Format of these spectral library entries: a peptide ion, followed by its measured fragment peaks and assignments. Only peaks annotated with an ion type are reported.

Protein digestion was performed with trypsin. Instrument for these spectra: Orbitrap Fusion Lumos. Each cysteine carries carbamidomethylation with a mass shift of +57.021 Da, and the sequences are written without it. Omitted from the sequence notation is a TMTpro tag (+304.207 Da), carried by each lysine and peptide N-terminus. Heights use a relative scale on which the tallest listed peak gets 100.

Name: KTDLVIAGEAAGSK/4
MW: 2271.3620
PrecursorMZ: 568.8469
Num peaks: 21
258.109 4 AGE internal
260.674 2 y2-H2O^2+
269.679 2 y2^2+
289.185 3 y3-H2O^2+
305.214 7 intact tag
324.703 2 y4-H2O^2+
329.144 1 AGEA internal
451.320 15 y1
477.300 19 b3^2+
533.841 35 b4^2+
538.352 14 y2
583.375 100 b5^2+
595.373 37 y3
639.917 47 b6^2+
666.410 13 y4
675.437 20 b7^2+
703.946 28 b8^2+
737.445 4 y5
768.468 18 b9^2+
803.984 4 b10^2+
923.516 1 y7
Certainty: near certain

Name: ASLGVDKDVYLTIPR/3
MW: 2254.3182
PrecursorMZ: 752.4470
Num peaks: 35
255.145 30 y2-NH3
272.171 50 y2
305.214 18 intact tag
348.257 9 a1
376.252 47 b1
385.255 18 y3
463.284 27 b2
486.303 20 y4
576.368 21 b3
599.386 21 y5
633.389 24 b4
640.397 11 b7^2+
663.362 6 DKD internal
697.910 62 b8^2+
704.927 38 y9^2+
705.429 44 y9^2+ isotope
746.776 15 prec-NH3^3+
747.443 29 b9^2+
762.447 37 y6
828.976 26 b10^2+
840.491 11 y12^2+
840.986 16 y12^2+ isotope
847.484 38 b6
861.518 100 y7
885.520 12 b11^2+
927.035 19 b12-H2O^2+
927.536 24 b12-NH3^2+
936.043 12 b12^2+
940.544 10 y14^2+
959.520 6 y8-NH3
976.553 35 y8
1408.844 7 y9
1523.871 8 y10
1524.870 13 y10 isotope
1679.965 9 y12
Certainty: near certain

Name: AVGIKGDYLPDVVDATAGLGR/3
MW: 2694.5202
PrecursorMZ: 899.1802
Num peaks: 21
305.214 28 intact tag
348.257 12 a1
376.252 56 b1
402.242 13 y4
473.284 17 y5
475.318 27 b2
539.365 22 b5^2+
625.390 81 b7^2+
645.365 77 y7
706.922 51 b8^2+
707.425 58 b8^2+ isotope
763.462 83 b9^2+
859.464 21 y9
869.512 19 b11^2+
893.509 15 prec-NH3^3+
958.528 42 y10
1111.104 18 y19^2+
1111.613 37 y19^2+ isotope
1170.604 100 y12
1446.761 40 y14
1618.795 16 y16
Certainty: near certain

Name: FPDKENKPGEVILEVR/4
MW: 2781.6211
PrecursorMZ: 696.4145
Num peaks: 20
175.119 35 y1
257.161 10 y2-NH3
274.187 100 y2
305.215 21 intact tag
383.192 11 PGEV internal
403.230 7 y3
424.288 16 a1
452.284 59 b1
591.356 41 b7^3+
629.397 12 y5
664.364 32 b3
685.727 20 b10^3+
707.096 28 y13^3+
718.749 18 b11^3+
719.084 29 b11^3+ isotope
756.445 22 b12^3+
777.790 37 y15^3+
914.533 9 y8
1011.581 95 y9
1166.182 9 y15^2+
Certainty: near certain